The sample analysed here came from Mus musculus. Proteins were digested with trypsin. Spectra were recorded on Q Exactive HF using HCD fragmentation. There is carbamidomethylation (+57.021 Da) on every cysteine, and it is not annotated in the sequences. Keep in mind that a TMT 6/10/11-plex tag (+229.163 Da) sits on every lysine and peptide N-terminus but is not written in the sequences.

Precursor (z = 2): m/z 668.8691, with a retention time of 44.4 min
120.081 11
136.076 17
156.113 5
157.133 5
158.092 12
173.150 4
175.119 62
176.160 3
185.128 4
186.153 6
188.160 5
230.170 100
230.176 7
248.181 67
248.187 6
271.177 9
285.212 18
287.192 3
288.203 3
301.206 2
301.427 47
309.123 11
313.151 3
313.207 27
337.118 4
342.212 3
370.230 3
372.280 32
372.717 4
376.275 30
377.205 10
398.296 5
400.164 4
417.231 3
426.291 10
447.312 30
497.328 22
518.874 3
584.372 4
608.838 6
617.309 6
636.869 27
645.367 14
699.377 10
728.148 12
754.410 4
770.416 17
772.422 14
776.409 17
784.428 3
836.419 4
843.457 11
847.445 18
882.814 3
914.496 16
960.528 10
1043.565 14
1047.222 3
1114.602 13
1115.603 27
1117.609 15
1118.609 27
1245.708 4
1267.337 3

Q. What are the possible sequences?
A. M[Oxidation]IAMGSAAALR, probability 0.99

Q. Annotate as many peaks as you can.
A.
230.170 → intact tag
175.119 → y1
636.869 → precursor-CH4SO(2+)
497.328 → b3-CH4SO
847.445 → y9
776.409 → y8
914.496 → b8-CH4SO
772.422 → b6-CH4SO
645.367 → y7
158.092 → y1-NH3
843.457 → b7-CH4SO
426.291 → b2-CH4SO
377.205 → b1
960.528 → y10
271.177 → y2-NH3
836.419 → b6
342.212 → y3-NH3
288.203 → y2